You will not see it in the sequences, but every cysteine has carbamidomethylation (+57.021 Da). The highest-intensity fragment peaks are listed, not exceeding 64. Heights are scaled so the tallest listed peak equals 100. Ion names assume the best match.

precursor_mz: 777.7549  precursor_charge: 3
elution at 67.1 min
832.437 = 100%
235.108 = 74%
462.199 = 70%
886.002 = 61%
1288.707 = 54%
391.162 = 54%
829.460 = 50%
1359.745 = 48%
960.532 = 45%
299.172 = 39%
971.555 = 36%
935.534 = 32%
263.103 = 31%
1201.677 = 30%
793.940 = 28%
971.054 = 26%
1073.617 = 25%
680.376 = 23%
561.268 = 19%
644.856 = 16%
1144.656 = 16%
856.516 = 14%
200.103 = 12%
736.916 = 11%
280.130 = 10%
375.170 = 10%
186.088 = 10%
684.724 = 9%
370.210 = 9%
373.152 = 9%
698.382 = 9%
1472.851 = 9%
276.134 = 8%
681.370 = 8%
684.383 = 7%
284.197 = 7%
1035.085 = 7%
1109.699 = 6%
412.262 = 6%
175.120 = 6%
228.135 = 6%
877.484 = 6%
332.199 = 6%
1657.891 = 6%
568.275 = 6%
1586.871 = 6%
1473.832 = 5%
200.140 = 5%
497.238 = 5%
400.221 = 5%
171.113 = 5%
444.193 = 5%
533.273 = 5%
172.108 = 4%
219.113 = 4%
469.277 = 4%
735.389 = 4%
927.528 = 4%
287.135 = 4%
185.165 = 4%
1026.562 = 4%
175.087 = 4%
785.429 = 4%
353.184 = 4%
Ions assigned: 171.113: int. AV | 172.108: int. QA-CO | 175.120: y1 | 186.088: int. AN | 200.103: int. QA | 200.140: int. NL-CO | 228.135: int. NL | 235.108: a2 | 263.103: b2 | 276.134: int. FQ | 284.197: int. AVI | 287.135: int. ASGA | 299.172: int. QAV | 370.210: int. ANLA | 373.152: b3-H2O | 391.162: b3 | 444.193: b4-H2O | 462.199: b4 | 533.273: a5 | 561.268: b5 | 644.856: y12 2+ | 680.376: y13 2+ | 735.389: y6 | 736.916: y14 2+ | 785.429: y15-NH3 2+ | 793.940: y15 2+ | 829.460: y16 2+ | 832.437: y7 | 877.484: y17-NH3 2+ | 886.002: y17 2+ | 935.534: y18 2+ | 960.532: y8 | 971.054: y19 2+ | 971.555: y19 2+ 13C | 1026.562: y20-NH3 2+ | 1035.085: y20 2+ | 1073.617: y9 | 1144.656: y10 | 1201.677: y11 | 1288.707: y12 | 1359.745: y13 | 1586.871: y15
Possible identities:
#1 DFQAVIANLASGAIKPSQMITR 0.99
PTMs: none
Calculated mass: 2330.2417 Da
Mass error: +0.5 ppm
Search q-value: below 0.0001
Order taken from the database: D1-F2, S17-T21

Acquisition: The sample was obtained from Fusarium graminearum. Sample details: extract: stress granule-enriched fraction. Enzyme: trypsin. The measurements were made on Q Exactive.